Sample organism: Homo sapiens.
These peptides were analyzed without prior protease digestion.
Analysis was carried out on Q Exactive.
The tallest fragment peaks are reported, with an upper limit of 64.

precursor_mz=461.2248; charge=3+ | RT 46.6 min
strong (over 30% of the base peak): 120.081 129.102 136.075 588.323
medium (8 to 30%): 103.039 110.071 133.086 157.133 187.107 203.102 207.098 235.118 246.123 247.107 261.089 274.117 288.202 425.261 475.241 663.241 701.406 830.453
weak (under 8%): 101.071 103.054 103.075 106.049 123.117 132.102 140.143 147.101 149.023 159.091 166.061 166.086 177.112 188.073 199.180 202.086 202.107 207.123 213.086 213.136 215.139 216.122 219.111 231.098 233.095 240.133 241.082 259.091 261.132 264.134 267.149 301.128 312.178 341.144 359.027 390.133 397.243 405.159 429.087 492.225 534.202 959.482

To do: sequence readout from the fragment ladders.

With a charge of 3+, the precursor at m/z 461.2248 amounts to 1380.653 Da as a neutral molecule.

The y ladder begins at 19.018 (water plus a proton) and is read from the C-terminus:
y1 132.102: +113.084 = L/I
y2 288.202: +156.100 = R
y3 425.261: +137.059 = H
y4 588.323: +163.062 = Y
y5 701.406: +113.083 = L/I
y6 830.453: +129.047 = E
y7 959.482: +129.029 = E
Taking the last y ion from MH+ leaves 422.18 = a gap of unknown composition

Combined: <gap 422.18>EELYHRL. These steps give only the mass of each gap. Mass does not tell L from I, so L stands for either.

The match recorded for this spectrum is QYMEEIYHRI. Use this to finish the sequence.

Gap 422.18 -> QYM (422.162)
Peptide mass: 1380.650 Da (calculated).

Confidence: 99%
Labelled peaks: [(132.102, "y1"), (288.202, "y2"), (425.261, "y3"), (213.136, "y3++"), (588.323, "y4"), (701.406, "y5"), (830.453, "y6"), (959.482, "y7"), (274.117, "b2-H2O"), (405.159, "b3-H2O"), (534.202, "b4-H2O"), (663.241, "b5-H2O"), (101.071, "a1"), (264.134, "a2"), (390.133, "internal MEE"), (110.071, "imm. H"), (136.075, "imm. Y")]